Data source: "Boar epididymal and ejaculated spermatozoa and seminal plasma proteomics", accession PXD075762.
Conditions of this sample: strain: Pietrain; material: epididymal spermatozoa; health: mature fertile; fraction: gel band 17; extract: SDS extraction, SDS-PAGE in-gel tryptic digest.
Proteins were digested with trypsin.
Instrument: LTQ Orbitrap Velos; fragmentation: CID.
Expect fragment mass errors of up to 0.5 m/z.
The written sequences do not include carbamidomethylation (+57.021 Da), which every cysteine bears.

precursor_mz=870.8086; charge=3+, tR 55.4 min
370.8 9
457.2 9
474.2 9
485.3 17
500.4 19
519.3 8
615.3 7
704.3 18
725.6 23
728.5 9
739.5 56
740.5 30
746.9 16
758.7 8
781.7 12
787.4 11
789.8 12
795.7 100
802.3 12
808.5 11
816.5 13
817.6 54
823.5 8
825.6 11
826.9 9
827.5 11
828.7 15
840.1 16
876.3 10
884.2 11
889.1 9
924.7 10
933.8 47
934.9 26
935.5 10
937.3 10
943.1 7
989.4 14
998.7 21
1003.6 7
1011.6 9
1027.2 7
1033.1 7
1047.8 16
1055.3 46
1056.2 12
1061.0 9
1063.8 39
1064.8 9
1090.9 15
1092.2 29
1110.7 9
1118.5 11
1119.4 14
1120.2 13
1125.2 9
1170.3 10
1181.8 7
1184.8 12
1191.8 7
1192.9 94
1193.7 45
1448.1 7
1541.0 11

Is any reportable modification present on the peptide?
Affirmative: dioxidation on W10.

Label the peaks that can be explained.
m/z 739.5: y6
m/z 1063.8: y9
m/z 1191.8: y10
m/z 725.6: y13++
m/z 884.2: y15++
m/z 933.8: y16++
m/z 1055.3: y18++
m/z 1090.9: y19++
m/z 1119.4: y20++
m/z 1192.9: y21++
m/z 795.7: y21+++
m/z 825.6: y14-H2O++
m/z 924.7: y16-H2O++
m/z 816.5: a8
m/z 740.5: y6 M+1
m/z 1064.8: y9 M+1

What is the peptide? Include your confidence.
LIFGANEVVW[Dioxidation]GSNKPVKPPLQER [fairly high]

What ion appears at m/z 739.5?
The peak at m/z 739.5 is assigned to y6, which represents the last 6 residues (PPLQER), charge 1+.